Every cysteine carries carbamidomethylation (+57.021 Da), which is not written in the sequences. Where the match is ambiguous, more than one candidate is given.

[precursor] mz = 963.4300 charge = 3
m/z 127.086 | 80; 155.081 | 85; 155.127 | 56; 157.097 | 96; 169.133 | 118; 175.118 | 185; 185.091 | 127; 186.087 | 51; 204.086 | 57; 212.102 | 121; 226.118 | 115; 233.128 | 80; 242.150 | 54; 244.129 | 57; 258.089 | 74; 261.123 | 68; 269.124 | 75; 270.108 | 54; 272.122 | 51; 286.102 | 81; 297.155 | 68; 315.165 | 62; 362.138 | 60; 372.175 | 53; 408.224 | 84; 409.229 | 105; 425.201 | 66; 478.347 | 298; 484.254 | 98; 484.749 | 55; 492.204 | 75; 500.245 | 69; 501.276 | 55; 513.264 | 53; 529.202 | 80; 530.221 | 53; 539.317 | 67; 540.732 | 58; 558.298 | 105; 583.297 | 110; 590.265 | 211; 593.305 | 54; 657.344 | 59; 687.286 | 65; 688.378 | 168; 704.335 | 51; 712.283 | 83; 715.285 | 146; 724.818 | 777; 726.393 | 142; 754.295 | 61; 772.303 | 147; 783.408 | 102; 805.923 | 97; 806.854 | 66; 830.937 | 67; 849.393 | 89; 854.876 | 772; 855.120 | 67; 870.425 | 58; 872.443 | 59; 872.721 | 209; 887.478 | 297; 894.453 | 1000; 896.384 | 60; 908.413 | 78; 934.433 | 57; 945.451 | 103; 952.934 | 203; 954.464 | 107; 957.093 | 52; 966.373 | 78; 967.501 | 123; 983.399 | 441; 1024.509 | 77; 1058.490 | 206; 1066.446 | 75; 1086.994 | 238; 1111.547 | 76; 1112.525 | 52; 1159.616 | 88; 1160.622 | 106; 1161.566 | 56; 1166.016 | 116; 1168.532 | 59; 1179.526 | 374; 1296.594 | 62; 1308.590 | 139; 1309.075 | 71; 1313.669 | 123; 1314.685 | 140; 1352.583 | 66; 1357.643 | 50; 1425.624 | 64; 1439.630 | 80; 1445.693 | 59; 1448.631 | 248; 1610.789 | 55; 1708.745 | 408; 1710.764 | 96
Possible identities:
  SPSPCWGPNPVPYPGDLGCHESSPHR via the M+1 peak, good, 90%
Modifications: only the fixed ones
Share of listed intensity explained: 52%
Protein: Keratinocyte proline-rich protein (KPRP, Q5T749)
Location: 497-522
Peak annotations: 175.118 [y1]; 409.229 [y3]; 583.297 [y5]; 849.393 [y7]; 425.201 [y7++]; 1066.446 [y9]; 590.265 [y10++]; 1448.631 [y13]; 724.818 [y13++]; 854.876 [y15++]; 952.934 [y17++]; 1058.490 [y19++]; 1086.994 [y20++]; 872.721 [y23+++]; 185.091 [b2]; 272.122 [b3]; 529.202 [b5]; 715.285 [b6]; 772.303 [b7]; 983.399 [b9]; 1179.526 [b11]; 1439.630 [b13]; 1708.745 [b16]; 754.295 [b7-H2O]; 966.373 [b9-NH3]; 157.097 [a2]; 244.129 [a3]; 687.286 [a6]; 957.093 [precursor-H2O+++]; 127.086 [internal GP-CO]; 155.081 [internal GP]; 212.102 [internal PN]; 233.128 [internal PY-CO]; 258.089 [internal PC]; 261.123 [internal PY]; 269.124 [internal GPN]; 270.108 [internal PGD]; 408.224 [internal PNPV]; 530.221 [internal PYPGD]; 712.283 [internal PCWGPN]

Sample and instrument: Material from Homo sapiens was analysed. Proteolytic enzyme: trypsin. Spectra were acquired by HCD fragmentation.